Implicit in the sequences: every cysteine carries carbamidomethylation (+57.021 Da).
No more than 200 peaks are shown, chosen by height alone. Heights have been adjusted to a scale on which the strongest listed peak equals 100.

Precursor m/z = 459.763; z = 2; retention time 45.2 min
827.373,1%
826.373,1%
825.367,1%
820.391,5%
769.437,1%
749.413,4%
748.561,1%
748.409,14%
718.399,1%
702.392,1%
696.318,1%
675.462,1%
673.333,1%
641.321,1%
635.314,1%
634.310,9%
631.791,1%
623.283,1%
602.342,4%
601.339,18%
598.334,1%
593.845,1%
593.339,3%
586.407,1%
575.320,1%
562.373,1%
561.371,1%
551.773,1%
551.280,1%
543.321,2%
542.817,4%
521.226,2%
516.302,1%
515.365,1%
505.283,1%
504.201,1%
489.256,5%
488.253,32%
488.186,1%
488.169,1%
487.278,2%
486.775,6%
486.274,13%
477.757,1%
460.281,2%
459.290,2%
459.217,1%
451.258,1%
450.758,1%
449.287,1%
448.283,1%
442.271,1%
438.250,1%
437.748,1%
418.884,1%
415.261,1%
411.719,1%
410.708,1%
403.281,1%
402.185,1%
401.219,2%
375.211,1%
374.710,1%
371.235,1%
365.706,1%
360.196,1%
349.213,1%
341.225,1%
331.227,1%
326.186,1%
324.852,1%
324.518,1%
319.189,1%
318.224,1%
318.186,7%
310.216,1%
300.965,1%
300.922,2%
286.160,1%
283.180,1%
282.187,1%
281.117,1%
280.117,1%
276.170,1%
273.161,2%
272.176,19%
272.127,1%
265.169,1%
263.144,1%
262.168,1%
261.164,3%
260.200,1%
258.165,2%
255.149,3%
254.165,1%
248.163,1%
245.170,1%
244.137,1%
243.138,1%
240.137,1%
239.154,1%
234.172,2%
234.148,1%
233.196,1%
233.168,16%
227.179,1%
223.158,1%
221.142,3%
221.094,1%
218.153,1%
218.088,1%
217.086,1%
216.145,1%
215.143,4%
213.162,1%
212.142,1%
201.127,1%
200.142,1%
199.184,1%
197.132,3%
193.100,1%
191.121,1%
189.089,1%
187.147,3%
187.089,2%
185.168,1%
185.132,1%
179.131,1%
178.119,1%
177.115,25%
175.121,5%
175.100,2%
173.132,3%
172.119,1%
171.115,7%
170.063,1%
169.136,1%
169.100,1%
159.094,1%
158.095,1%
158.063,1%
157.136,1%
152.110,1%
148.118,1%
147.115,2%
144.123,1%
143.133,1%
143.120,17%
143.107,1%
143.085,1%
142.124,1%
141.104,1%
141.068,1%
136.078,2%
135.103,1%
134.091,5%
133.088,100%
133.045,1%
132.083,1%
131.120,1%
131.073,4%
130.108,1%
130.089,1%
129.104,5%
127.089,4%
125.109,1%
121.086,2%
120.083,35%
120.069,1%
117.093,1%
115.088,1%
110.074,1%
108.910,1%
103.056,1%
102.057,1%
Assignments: y1 (175.12) | y2 (272.18) | y3 (401.22) | y4 (488.25) | y5 (601.34) | y6 (748.41) | y6^2+ (374.71) | b2 (171.12) | b3 (318.19) | y1-NH3 (158.10) | y2-H2O (254.17) | y2-NH3 (255.15) | y6-H2O^2+ (365.71) | a2 (143.12) | precursor-H2O^2+ (450.76) | int(IS-CO) (173.13) | int(SE-CO) (189.09) | int(IS) (201.13) | int(SE) (217.09) | int(LF-CO) (233.17) | int(LF) (261.16) | Imm-E (102.06) | Imm-F (120.08) | Imm-F isotope (121.09) | a2 isotope (144.12) | b2 isotope (172.12) | int(SE) isotope (218.09) | int(LF-CO) isotope (234.17) | int(LF) isotope (262.17) | b3 isotope (319.19) | y6^2+ isotope (375.21) | precursor-H2O^2+ isotope (451.26) | y4 isotope (489.26) | y5 isotope (602.34) | y6 isotope (749.41)
Plausible peptides:
1) GLFISEPR (confidence 99%)
Chemical formula: C42H67N11O12; Calculated mass: 917.4971 Da; Matched intensity: 41%; Order taken from the database: G1-L2

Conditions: Experimental condition: material: bacterial cells; medium: meat simulation medium; time: exponential growth phase. Digestion: trypsin. Instrument = Q Exactive HF-X; fragmentation = HCD.